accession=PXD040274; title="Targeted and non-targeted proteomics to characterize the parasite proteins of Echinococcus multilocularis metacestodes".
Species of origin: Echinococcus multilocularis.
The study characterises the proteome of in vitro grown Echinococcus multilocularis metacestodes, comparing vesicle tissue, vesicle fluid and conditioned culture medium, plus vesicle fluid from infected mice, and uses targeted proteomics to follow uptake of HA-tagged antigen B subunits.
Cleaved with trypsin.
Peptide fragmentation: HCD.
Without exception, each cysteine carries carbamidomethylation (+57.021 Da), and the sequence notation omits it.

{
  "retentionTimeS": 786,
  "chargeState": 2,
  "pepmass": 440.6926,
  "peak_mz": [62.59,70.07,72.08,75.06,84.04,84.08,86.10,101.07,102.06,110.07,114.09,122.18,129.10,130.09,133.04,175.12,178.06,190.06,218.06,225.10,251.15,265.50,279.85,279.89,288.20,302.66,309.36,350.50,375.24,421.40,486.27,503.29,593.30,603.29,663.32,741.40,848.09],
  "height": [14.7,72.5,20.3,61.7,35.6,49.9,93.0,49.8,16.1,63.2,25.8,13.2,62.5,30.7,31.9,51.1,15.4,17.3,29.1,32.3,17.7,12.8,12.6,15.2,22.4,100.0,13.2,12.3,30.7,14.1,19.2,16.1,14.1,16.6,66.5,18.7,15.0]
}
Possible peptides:
1) GCCQSLR - 0.99
Elemental formula: C32H57N13O12S2; Calculated mass: 879.3691 Da
What each peak is: {"86.10": "imm(L/I)", "663.32": "y5", "175.12": "y1", "101.07": "imm(Q)", "84.04": "imm(Q-NH3)", "133.04": "imm(C(cam))", "375.24": "y3", "218.06": "b2", "288.20": "y2", "486.27": "y4-NH3", "190.06": "a2", "503.29": "y4"}